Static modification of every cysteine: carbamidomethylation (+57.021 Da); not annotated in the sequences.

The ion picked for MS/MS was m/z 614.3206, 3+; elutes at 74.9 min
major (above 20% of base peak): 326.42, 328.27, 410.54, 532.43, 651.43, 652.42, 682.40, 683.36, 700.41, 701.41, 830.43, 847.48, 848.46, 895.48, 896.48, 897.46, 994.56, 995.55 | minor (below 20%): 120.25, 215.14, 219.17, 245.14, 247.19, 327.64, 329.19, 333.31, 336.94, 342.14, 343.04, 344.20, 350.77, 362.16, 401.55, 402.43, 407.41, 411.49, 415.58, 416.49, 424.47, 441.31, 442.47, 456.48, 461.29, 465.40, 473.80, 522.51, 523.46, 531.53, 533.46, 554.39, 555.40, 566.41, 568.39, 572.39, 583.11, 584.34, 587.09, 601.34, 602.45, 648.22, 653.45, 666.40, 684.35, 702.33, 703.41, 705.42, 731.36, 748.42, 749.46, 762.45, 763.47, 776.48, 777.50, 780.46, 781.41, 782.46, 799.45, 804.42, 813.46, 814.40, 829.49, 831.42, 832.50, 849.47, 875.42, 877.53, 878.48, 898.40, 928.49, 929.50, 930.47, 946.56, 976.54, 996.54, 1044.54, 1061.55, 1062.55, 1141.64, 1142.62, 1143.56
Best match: QKTENVFVDEPLIHAT, probability 0.99
Chemical formula: C82H129N21O27
Calculated mass: 1839.9367 Da
Precursor error: +1.8 ppm
Matched intensity: 64%
Bonds covered: 9 of 15
Taxon: Homo sapiens
Residues whose order the peaks leave open: Q1-N5, H14-T16
Identified fragments: 328.27 -> y3; 441.31 -> y4; 554.39 -> y5; 651.43 -> y6; 326.42 -> y6 2+; 780.46 -> y7; 895.48 -> y8; 994.56 -> y9; 1141.64 -> y10; 601.34 -> b5; 700.41 -> b6; 350.77 -> b6 2+; 847.48 -> b7; 424.47 -> b7 2+; 946.56 -> b8; 473.80 -> b8 2+; 1061.55 -> b9; 531.53 -> b9 2+; 762.45 -> y7-H2O; 877.53 -> y8-H2O; 976.54 -> y9-H2O; 584.34 -> b5-NH3; 682.40 -> b6-H2O; 683.36 -> b6-NH3; 829.49 -> b7-H2O; 830.43 -> b7-NH3; 928.49 -> b8-H2O; 929.50 -> b8-NH3; 522.51 -> b9-H2O 2+; 748.42 -> b13-H2O 2+; 652.42 -> y6 M+1; 684.35 -> b6-NH3 M+1; 701.41 -> b6 M+1; 781.41 -> y7 M+1; 831.42 -> b7-NH3 M+1; 848.46 -> b7 M+1; 878.48 -> y8-H2O M+1; 896.48 -> y8 M+1; 995.55 -> y9 M+1; 1142.62 -> y10 M+1

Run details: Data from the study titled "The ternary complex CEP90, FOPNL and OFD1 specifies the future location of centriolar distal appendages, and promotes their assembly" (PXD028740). organism=Homo sapiens. BioID proximity labelling with FOPNL as bait was used to find proteins near the centrosomal pool of FOPNL in human cells. Centrosome-nucleus complexes from Flp-In HEK293 cells expressing myc-BirA-FOPNL or myc-BirA alone were purified on streptavidin and analysed by label-free LC-MS/MS, with 2 and 3 replicates respectively. Recorded for this sample: strain: HEK293 Flp-In T-REx; material: centrosome-nucleus complexes; extract: streptavidin pull-down (BioID). Protease used: trypsin. Note that the data were acquired on Orbitrap Fusion with CID fragmentation. Fragment tolerance: 0.5 m/z.